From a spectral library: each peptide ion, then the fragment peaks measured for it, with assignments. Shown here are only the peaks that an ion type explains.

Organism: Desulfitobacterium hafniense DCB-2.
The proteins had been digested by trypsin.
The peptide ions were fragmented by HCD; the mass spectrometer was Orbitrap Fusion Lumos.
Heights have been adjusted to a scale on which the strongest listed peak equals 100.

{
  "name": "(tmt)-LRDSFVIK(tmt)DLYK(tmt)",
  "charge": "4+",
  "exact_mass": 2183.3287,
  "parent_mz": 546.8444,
  "mz": [120.082, 136.077, 230.172, 250.183, 307.697, 351.213, 376.278, 424.748, 473.297, 474.283, 511.649, 530.824, 539.343, 542.341, 542.591, 562.862, 586.380, 597.360, 619.404, 652.428, 668.938, 684.392, 685.450, 758.455, 766.969, 767.458, 785.988, 820.492, 831.461, 848.489, 919.559, 929.549, 930.532, 947.556, 1032.644, 1060.642],
  "int": [38, 15, 84, 15, 54, 12, 63, 12, 11, 20, 91, 12, 100, 15, 10, 47, 31, 30, 48, 67, 30, 41, 13, 20, 33, 70, 18, 10, 46, 14, 24, 13, 21, 30, 19, 18],
  "assignment": ["immonium F", "immonium Y", "intact tag", "b2++", "b3++", "b4++", "y1", "b5++", "int(K(tmt)D)", "b6++", "b9+++", "b7++", "y2", "parent-H2O++++", "parent-NH3++++", "y5++", "int(IK(tmt)D)", "b3-NH3", "y6++", "y3", "y7++", "b4-NH3", "int(VIK(tmt)D)", "b9-NH3++", "b9++", "y4", "y9++", "a5", "b5-NH3", "b5", "a6", "b6-H2O", "b6-NH3", "b6", "a7", "b7"]
}
Confidence in the match: 99%

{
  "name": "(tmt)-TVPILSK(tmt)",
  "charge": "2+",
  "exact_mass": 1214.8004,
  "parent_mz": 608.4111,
  "mz": [183.150, 197.130, 211.145, 230.172, 303.225, 310.215, 331.220, 358.268, 376.278, 393.771, 402.294, 411.263, 412.279, 430.289, 527.343, 576.396, 599.406, 612.432, 640.427, 689.480, 768.523, 786.534, 840.545, 885.603],
  "int": [12, 2, 16, 69, 27, 8, 90, 7, 25, 2, 30, 2, 10, 58, 3, 28, 2, 7, 18, 12, 3, 100, 3, 12],
  "assignment": ["int(PI-CO)", "int(VP)", "int(PI)", "intact tag", "a1", "int(VPI)", "b1", "y1-H2O", "y1", "y5++", "a2", "int(PILS)", "b2-H2O", "b2", "b3", "y3", "parent-H2O++", "a4", "b4", "y4", "y5-H2O", "y5", "b6", "y6"]
}
Confidence in the match: 90%

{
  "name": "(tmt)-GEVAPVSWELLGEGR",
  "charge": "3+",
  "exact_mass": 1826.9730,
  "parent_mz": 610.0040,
  "mz": [102.056, 158.094, 159.093, 169.135, 175.121, 187.074, 197.131, 215.116, 215.142, 230.173, 232.143, 243.137, 246.127, 256.111, 266.153, 274.122, 284.164, 287.195, 288.138, 300.159, 316.133, 361.188, 388.244, 401.183, 403.166, 416.240, 418.210, 487.314, 514.269, 515.310, 531.295, 558.352, 568.337, 586.347, 644.381, 683.401, 754.476, 755.414, 773.425, 782.471, 841.509, 851.493, 869.504, 959.506, 1046.538, 1184.629, 1185.632],
  "int": [2, 6, 56, 10, 9, 3, 6, 8, 3, 3, 28, 2, 12, 2, 11, 15, 7, 2, 2, 2, 7, 5, 6, 6, 7, 28, 45, 11, 3, 41, 27, 9, 2, 100, 27, 6, 6, 3, 17, 17, 2, 16, 16, 6, 12, 2, 2],
  "assignment": ["immonium E", "y1-NH3", "immonium W", "int(PV-CO)", "y1", "int(GE)", "int(PV)", "y2-NH3", "int(EL-CO)", "intact tag", "y2", "int(EL)", "int(SW-CO)", "int(SW-H2O)", "y5++", "int(SW)", "int(PVS)", "b1", "int(WE-CO)", "int(EVA)", "int(WE)", "y3", "a2", "y4-NH3", "int(SWE)", "b2", "y4", "a3", "y5-NH3", "b3", "y5", "a4", "b4-H2O", "b4", "y6", "b5", "a6", "y7-H2O", "y7", "b6", "a7", "b7-H2O", "b7", "y8", "y9", "b9", "b9 isotope"]
}
Confidence in the match: 99%

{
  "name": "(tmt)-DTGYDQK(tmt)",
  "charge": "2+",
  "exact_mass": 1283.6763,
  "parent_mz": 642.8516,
  "mz": [136.077, 230.172, 345.200, 376.279, 418.253, 437.171, 446.248, 475.275, 486.328, 487.312, 503.270, 504.338, 619.366, 633.845, 634.339, 638.339, 666.335, 763.351, 781.362, 782.431, 839.452, 881.426, 909.422, 940.500],
  "int": [4, 94, 50, 25, 14, 3, 15, 3, 6, 15, 17, 72, 13, 11, 6, 17, 17, 3, 100, 7, 16, 4, 17, 39],
  "assignment": ["immonium Y", "intact tag", "b1", "y1", "a2", "int(TGYD)", "b2", "a3", "y2-H2O", "y2-NH3", "b3", "y2", "y3", "parent-H2O++", "parent-NH3++", "a4", "b4", "b5-H2O", "b5", "y4", "y5", "a6", "b6", "y6"]
}
Confidence in the match: 99%